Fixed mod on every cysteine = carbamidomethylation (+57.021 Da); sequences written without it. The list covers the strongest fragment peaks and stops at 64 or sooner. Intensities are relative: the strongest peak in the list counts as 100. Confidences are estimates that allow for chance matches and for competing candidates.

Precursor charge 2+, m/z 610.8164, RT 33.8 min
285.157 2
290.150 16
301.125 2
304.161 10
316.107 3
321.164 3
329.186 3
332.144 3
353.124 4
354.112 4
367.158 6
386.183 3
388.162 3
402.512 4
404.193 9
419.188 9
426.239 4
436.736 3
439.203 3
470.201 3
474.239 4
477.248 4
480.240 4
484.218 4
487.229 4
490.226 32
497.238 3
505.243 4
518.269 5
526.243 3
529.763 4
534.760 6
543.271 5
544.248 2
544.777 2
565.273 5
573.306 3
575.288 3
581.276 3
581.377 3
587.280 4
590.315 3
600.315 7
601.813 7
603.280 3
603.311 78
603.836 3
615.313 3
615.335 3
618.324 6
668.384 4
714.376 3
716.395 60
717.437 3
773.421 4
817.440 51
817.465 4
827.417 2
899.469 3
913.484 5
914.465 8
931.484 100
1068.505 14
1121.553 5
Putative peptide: VW[Trp->Kynurenin]NTLLADER
Certainty: 0.90
Modified residues: oxidation to kynurenine on W2
Elemental formula: C53H85N15O18
Calculated mass: 1219.6197 Da
Intensity explained: 73%
From protein: aminomethyltransferase (gcvT, A0A0H3CD57)
Organism: Caulobacter vibrioides
Residues whose order the peaks leave open: E9-R10
Marked peaks:
290.150 b2
304.161 y2
386.183 b3-H2O
404.193 b3
419.188 y3
477.248 a4
487.229 b4-H2O
490.226 y4
505.243 b4
600.315 b5-H2O
601.813 p-H2O 2+
603.311 y5
618.324 b5
714.376 b6-NH3
716.395 y6
817.440 y7
899.469 b8-H2O
913.484 y8-H2O
914.465 y8-NH3
931.484 y8
1121.553 y9

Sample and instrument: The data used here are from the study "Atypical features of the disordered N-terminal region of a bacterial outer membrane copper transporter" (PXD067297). The sample analysed here came from Caulobacter vibrioides NA1000. Sample details: strain: NA1000; medium: PYE. Proteins were digested with trypsin. The instrument used was timsTOF Pro.